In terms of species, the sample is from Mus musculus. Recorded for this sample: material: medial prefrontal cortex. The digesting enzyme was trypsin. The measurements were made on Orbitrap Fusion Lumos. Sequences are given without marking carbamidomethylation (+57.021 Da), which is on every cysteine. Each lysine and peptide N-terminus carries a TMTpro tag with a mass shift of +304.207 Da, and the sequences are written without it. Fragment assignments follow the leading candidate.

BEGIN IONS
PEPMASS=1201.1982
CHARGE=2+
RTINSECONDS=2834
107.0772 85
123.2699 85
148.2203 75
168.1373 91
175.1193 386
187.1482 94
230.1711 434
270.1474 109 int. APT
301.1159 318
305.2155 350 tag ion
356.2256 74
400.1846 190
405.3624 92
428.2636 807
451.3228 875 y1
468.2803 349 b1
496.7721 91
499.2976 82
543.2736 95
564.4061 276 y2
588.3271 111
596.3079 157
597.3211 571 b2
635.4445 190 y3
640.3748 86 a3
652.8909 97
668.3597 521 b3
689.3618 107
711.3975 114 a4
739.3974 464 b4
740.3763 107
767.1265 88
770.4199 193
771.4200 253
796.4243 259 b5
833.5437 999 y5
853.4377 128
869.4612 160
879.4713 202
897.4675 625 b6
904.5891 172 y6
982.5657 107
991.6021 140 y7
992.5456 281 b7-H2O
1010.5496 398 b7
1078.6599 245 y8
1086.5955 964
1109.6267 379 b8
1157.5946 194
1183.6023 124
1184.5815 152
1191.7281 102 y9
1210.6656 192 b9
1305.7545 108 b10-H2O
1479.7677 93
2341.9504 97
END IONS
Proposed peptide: YEAAGTLVTLSSAPTAIK
P(correct): 0.99
Other possibilities: none
Modified residues: only the fixed ones; Elemental formula: C96[13C]14H183N21[15N]4O33; Share of listed intensity explained: 55%; Bonds covered: 16 of 17; Organism: Mus musculus; Neutral mass: 2400.382 Da; Stretches of unproven order: P14-T15